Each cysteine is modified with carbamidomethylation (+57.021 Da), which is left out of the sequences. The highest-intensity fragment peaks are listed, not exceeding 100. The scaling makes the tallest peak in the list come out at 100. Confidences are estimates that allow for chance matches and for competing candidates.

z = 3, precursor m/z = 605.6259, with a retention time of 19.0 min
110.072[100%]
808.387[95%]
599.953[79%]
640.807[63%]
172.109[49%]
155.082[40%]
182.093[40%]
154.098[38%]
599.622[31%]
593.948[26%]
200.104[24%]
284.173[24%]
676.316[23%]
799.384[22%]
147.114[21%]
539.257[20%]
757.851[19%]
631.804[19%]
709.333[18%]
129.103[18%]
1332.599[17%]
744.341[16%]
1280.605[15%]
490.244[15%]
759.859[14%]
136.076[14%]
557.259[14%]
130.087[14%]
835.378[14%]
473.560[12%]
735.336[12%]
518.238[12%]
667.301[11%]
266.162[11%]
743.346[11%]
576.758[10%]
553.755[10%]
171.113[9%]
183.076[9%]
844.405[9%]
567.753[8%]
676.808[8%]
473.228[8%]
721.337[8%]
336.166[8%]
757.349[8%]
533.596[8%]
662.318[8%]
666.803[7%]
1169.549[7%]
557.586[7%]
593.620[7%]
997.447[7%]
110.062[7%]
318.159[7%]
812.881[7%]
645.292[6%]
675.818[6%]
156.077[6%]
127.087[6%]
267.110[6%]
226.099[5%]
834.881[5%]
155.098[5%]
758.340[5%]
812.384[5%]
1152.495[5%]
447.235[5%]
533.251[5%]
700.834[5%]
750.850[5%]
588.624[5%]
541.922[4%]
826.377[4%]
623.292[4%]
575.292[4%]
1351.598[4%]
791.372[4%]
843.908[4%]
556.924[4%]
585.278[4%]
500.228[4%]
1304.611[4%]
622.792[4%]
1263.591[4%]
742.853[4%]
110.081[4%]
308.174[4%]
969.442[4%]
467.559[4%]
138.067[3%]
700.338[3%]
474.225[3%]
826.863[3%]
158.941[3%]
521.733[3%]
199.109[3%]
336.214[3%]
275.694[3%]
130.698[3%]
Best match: QAPTHPSRDYSQYHK (firm, 99%)
Formula: C79H115N25O25 | Matched intensity: 65% | Bond coverage: 10 of 14 | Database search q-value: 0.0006 | Measured neutral mass: 1813.856 Da | Stretches of unproven order: P6-Y10
What each peak is: 147.114 = y1 | 284.173 = y2 | 447.235 = y3 | 575.292 = y4 | 662.318 = y5 | 1280.605 = y10 | 640.807 = y10^2+ | 709.333 = y11^2+ | 759.859 = y12^2+ | 808.387 = y13^2+ | 539.257 = y13^3+ | 843.908 = y14^2+ | 200.104 = b2 | 834.881 = b14^2+ | 129.103 = y1-H2O | 130.087 = y1-NH3 | 266.162 = y2-H2O | 645.292 = y5-NH3 | 1263.591 = y10-NH3 | 631.804 = y10-H2O^2+ | 700.338 = y11-H2O^2+ | 700.834 = y11-NH3^2+ | 750.850 = y12-H2O^2+ | 799.384 = y13-H2O^2+ | 835.378 = y14-NH3^2+ | 182.093 = b2-H2O | 183.076 = b2-NH3 | 518.238 = b5-NH3 | 1351.598 = b12-NH3 | 675.818 = b12-H2O^2+ | 676.316 = b12-NH3^2+ | 757.349 = b13-H2O^2+ | 757.851 = b13-NH3^2+ | 826.377 = b14-NH3^2+ | 172.109 = a2 | 599.622 = precursor-H2O^3+ | 599.953 = precursor-NH3^3+ | 171.113 = int PT-CO | 199.109 = int PT | 318.159 = int PTH-H2O | 336.166 = int PTH | 110.072 = imm H | 136.076 = imm Y

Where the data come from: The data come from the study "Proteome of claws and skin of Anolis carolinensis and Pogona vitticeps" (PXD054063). Organisms in this study: Anolis carolinensis and Pogona vitticeps. Tissue lysed in urea/thiourea/CHAPSO/DTT at 70 °C, homogenized, reduced, alkylated, SP3 bead cleanup, trypsin/LysC digestion, SPE; nano-LC Ultimate 3000 with Orbitrap Exploris 480 and FAIMS. Proteins were proteolysed with trypsin. Spectra from Orbitrap Exploris 480, fragmentation method HCD.